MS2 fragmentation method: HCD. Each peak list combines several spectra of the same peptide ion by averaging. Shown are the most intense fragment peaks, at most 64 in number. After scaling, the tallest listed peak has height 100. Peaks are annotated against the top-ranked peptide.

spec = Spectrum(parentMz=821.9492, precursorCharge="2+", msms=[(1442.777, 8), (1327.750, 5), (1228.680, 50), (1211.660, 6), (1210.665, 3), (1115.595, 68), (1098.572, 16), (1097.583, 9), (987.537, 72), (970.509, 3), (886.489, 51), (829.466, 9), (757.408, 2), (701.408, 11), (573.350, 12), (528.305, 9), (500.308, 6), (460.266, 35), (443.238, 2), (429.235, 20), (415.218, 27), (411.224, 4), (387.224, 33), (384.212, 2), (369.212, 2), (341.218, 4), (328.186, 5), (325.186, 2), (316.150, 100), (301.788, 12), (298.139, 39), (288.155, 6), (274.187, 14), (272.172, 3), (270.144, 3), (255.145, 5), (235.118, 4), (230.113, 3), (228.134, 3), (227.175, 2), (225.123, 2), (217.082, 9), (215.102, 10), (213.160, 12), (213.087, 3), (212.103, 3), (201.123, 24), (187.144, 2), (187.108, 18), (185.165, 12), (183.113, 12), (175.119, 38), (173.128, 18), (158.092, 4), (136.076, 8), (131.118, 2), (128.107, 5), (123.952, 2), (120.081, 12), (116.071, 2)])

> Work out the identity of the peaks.
y_1-17 at 158.092, a_2 at 173.128, y_1 at 175.119, b_2-18 at 183.113, VL-28 internal at 185.165, DV-28 internal at 187.108, b_2 at 201.123, QT-18 internal at 212.103, VL internal at 213.160, DV internal at 215.102, TD internal at 217.082, QT internal at 230.113, y_2 at 274.187, a_3 at 288.155, b_3-18 at 298.139, b_3 at 316.150, DVL internal at 328.186, VLQ internal at 341.218, a_4 at 387.224, b_4 at 415.218, TDVL internal at 429.235, y_3-17 at 443.238, y_3 at 460.266, a_5 at 500.308, b_5 at 528.305, y_4 at 573.350, y_5 at 701.408, b_7 at 757.408, y_6 at 829.466, y_7 at 886.489, y_8-17 at 970.509, y_8 at 987.537, y_9-18 at 1097.583, y_9-17 at 1098.572, y_9 at 1115.595, y_10-18 at 1210.665, y_10-17 at 1211.660, y_10 at 1228.680, y_11 at 1327.750, y_12 at 1442.777

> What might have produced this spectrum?
VTDVLQTGQQIWVR (near certain, 99%)

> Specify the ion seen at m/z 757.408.
m/z 757.408 is due to b_7, that is, the first 7 residues (VTDVLQT), charge 1+.

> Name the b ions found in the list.
b2, b3, b4, b5 and b7.

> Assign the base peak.
It is b_3 at m/z 316.150: the first 3 residues (VTD), charge 1+.

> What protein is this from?
Penicillin-binding protein 1A (mrcA, P02918), residues 398 to 411.